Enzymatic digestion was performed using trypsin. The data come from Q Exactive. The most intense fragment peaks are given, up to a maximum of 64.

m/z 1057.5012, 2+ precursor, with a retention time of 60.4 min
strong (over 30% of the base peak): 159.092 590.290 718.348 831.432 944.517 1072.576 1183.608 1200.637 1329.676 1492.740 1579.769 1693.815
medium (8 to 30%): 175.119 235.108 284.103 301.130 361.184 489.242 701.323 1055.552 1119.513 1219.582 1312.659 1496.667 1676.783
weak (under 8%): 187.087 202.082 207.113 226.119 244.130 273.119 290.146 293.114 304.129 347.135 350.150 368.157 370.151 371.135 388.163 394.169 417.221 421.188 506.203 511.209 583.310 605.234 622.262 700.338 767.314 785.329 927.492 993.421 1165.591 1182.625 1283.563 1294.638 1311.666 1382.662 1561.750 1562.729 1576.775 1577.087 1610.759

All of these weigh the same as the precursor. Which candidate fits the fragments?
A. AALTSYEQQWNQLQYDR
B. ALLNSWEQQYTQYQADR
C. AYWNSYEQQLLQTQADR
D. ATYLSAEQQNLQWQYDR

Option C, AYWNSYEQQLLQTQADR. Counting the matched b and y ions gives 2 for A, 4 for B, 19 for C and 3 for D.

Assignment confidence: very high
Assigned peaks: 1329.676 -> y_11, 1579.769 -> y_13, 831.432 -> y_7, 1492.740 -> y_12, 1200.637 -> y_10, 1072.576 -> y_9, 944.517 -> y_8, 718.348 -> y_6, 1693.815 -> y_14, 159.092 -> imm W, 590.290 -> y_5, 1183.608 -> y_10-NH3, 175.119 -> y_1, 1312.659 -> y_11-NH3, 1676.783 -> y_14-NH3, 301.130 -> int(WN), 489.242 -> y_4, 701.323 -> y_6-NH3, 1055.552 -> y_9-NH3, 361.184 -> y_3, 235.108 -> b_2, 207.113 -> a_2, 421.188 -> b_3, 1311.666 -> y_11-H2O, 290.146 -> y_2, 622.262 -> b_5, 700.338 -> y_6-H2O, 350.150 -> int(YW), 370.151 -> int(WNS-H2O), 388.163 -> int(WNS), 767.314 -> b_6-H2O, 202.082 -> int(NS), 605.234 -> b_5-NH3, 1561.750 -> y_13-H2O, 273.119 -> y_2-NH3, 1283.563 -> b_10, 1182.625 -> y_10-H2O, 293.114 -> int(YE), 785.329 -> b_6, 927.492 -> y_8-NH3